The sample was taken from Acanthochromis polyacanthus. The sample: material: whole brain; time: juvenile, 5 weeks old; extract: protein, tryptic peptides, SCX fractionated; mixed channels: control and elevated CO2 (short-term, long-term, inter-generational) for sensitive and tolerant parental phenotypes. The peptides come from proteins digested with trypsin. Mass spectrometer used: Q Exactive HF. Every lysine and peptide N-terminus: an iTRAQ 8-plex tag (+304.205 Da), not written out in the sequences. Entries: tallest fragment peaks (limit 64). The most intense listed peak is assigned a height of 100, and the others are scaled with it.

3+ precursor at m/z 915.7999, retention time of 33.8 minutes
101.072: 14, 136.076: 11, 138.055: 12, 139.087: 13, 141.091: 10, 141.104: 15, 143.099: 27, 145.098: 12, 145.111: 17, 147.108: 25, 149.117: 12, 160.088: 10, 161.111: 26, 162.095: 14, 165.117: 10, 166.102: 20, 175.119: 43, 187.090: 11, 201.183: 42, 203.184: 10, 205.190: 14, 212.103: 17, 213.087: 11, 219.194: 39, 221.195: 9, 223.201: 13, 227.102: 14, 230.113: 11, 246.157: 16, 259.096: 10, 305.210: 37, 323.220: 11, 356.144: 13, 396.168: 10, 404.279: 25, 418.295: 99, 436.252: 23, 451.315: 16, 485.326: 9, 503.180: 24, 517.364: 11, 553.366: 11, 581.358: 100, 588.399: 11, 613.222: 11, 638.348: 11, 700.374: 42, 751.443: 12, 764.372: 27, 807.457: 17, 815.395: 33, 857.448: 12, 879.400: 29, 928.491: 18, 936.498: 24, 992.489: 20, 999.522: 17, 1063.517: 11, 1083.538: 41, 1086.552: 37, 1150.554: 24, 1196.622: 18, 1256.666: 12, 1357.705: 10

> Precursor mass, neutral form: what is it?
Neutral mass = 3 × (m/z − 1.00728) = 2744.378 Da.

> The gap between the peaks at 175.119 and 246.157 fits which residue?
The spacing comes out at 71.038. That corresponds to alanine (A), residue mass 71.037.

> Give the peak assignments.
* 581.358 = b2+
* 418.295 = b1+
* 175.119 = y1+
* 700.374 = y7-CH4SO+
* 1083.538 = b6+
* 1086.552 = y11-CH4SO+
* 305.210 = intact tag
* 879.400 = y8+
* 764.372 = y7+
* 1150.554 = y11+
* 936.498 = b5+
* 503.180 = int(PEEM(ox))
* 992.489 = y9+
* 928.491 = y9-CH4SO+
* 1196.622 = b7+
* 999.522 = y10-CH4SO+
* 807.457 = b4+
* 246.157 = y2+
* 101.072 = imm. Q
* 356.144 = int(PEE)
* 1256.666 = y13-CH4SO+
* 136.076 = imm. Y
* 553.366 = a2+
* 1063.517 = y10+
* 1357.705 = y14-CH4SO+

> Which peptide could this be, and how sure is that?
IYPEEM(ox)IQTGISAIDGM(ox)NSIAR (99%)

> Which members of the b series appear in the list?
b1, b2, b4, b5, b6 and b7.

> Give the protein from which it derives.
Vacuolar proton pump subunit B (A0A3Q1FJP8), residues 155 to 176 (not unique: other genes encoding it, 2).

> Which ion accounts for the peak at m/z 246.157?
The m/z 246.157 peak is y2+, meaning the last 2 residues (AR), charge 1+.